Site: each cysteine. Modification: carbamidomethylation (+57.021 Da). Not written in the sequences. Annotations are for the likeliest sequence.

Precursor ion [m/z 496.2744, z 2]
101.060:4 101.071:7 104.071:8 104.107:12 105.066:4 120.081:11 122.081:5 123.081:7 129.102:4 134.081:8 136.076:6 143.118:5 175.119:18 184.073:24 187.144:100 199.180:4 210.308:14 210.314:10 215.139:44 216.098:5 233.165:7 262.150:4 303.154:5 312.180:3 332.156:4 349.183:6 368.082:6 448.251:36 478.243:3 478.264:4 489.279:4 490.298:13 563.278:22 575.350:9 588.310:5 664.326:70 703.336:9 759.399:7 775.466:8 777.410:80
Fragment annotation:
175.119: y(1)
262.150: y(2)
349.183: y(3)
448.251: y(4)
563.278: y(5)
664.326: y(6)
777.410: y(7)
215.139: b(2)
332.156: y(3)-NH3
759.399: y(7)-H2O
187.144: a(2)
Peptide candidates:
  TLITDVSSR, secure
Molecular formula: C41H74N12O16; Intensity explained: 65%; Cleavage: one end was not made by the enzyme; Order not shown by the fragments: T1-L2

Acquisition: The sample: material: paint reconstruction (mock-up). Protein digestion was performed with trypsin. Dissociation method: HCD.